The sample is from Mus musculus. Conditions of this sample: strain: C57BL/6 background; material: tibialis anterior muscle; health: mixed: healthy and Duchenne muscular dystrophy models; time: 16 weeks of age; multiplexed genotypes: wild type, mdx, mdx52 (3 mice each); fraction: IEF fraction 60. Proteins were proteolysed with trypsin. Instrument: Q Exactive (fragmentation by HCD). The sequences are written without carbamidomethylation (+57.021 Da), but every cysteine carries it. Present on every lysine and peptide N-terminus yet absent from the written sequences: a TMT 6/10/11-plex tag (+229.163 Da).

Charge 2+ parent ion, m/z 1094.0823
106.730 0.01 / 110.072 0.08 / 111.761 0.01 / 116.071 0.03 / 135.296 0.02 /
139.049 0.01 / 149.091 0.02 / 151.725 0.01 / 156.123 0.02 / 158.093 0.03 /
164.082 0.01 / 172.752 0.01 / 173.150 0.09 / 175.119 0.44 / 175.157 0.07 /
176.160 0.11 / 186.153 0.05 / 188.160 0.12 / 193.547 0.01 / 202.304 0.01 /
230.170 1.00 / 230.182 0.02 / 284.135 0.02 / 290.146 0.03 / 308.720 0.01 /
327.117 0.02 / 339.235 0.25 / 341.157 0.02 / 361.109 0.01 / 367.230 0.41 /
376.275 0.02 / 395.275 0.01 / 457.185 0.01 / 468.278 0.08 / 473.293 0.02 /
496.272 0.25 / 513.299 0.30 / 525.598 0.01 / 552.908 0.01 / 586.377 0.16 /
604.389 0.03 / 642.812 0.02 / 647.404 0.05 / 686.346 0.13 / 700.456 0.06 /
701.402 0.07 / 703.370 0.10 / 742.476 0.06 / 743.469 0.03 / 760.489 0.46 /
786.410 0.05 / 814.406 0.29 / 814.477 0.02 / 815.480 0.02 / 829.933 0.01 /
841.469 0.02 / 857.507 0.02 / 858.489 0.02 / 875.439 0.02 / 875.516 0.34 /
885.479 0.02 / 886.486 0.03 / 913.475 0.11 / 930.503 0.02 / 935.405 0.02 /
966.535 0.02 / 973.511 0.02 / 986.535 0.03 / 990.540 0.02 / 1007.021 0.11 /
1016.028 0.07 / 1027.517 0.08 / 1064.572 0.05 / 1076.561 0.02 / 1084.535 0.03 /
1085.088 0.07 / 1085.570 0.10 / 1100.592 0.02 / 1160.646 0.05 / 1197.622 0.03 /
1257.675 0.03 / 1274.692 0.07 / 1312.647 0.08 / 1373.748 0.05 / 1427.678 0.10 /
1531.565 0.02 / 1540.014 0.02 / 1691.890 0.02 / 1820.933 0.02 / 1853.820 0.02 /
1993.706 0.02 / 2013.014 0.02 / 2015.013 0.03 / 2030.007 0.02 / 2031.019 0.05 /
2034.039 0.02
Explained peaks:
ion	m/z
immonium H	110.072
y1-NH3	158.093
y1	175.119
intact tag	230.170
y2	290.146
a1	339.235
b1	367.230
a2	468.278
KD internal	473.293
b2	496.272
DIK internal	586.377
y3	647.404
b3	686.346
DDIK internal	701.402
y4-H2O	742.476
y4	760.489
a4	786.410
b4	814.406
y5-H2O	857.507
y5-NH3	858.489
y5	875.516
a5	885.479
a5+i	886.486
b5	913.475
y6-NH3	973.511
y6	990.540
b13^2	1007.021
b6	1027.517
b7	1084.535
prec-NH3^2	1085.570
y8	1160.646
b8	1197.622
y9-NH3	1257.675
y9	1274.692
b9	1312.647
y10	1373.748
b10	1427.678
y12	1691.890
y13	1820.933
Best hit: HEW[+3.9949]QVNGLDDIKDR
Reliability: 90%
PTMs: oxidation to kynurenine on W3; Calculated monoisotopic mass: 2186.1486 Da; Organism: Mus musculus; Neutral mass: 2186.150 Da